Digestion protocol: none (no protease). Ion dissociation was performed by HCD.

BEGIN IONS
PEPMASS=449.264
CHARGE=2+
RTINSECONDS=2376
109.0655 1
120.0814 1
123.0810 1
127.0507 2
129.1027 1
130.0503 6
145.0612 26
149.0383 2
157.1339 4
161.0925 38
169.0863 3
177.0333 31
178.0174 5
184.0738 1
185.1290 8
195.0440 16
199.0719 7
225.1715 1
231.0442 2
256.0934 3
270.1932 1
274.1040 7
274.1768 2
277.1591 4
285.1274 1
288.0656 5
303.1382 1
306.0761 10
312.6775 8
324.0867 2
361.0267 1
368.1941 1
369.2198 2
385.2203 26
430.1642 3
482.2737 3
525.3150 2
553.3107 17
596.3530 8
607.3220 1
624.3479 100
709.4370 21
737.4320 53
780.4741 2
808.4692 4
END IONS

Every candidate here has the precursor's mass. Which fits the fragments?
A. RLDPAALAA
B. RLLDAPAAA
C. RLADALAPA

Answer: A

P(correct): 99%
Interpreted peaks:
mz,ion
624.3479,b6
737.4320,b7
161.0925,y2
385.2203,b3
709.4370,a7
553.3107,b5
596.3530,a6
185.1290,internal AL
312.6775,b6^2+
157.1339,internal AL-28
808.4692,b8
277.1591,b5^2+
482.2737,b4
525.3150,a5
780.4741,a8
274.1768,y3
369.2198,b7^2+
270.1932,b2
607.3220,b6-17
368.1941,b3-17